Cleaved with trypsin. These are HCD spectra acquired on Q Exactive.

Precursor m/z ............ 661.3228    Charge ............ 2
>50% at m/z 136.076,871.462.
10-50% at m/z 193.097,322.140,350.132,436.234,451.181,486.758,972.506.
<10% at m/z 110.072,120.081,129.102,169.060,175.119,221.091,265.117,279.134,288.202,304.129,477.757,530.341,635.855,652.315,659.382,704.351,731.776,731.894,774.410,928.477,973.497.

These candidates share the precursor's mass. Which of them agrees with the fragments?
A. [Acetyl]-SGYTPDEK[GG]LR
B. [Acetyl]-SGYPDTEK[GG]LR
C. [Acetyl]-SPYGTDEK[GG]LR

Choose A, [Acetyl]-SGYTPDEK[GG]LR. The number of matched b and y ions is 11 for A, 7 for B and 5 for C.

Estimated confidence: 0.99
Ion assignments: {"immonium Y": 136.076, "b2-18": 169.060, "y1": 175.119, "internal GY-28": 193.097, "internal GY": 221.091, "internal YT": 265.117, "y2": 288.202, "a3": 322.140, "b3": 350.132, "y6^2": 436.234, "b4": 451.181, "y7-18^2": 477.757, "y7^2": 486.758, "y3": 530.341, "precursor-18^2": 652.315, "y4": 659.382, "y5": 774.410, "y6": 871.462, "y7": 972.506}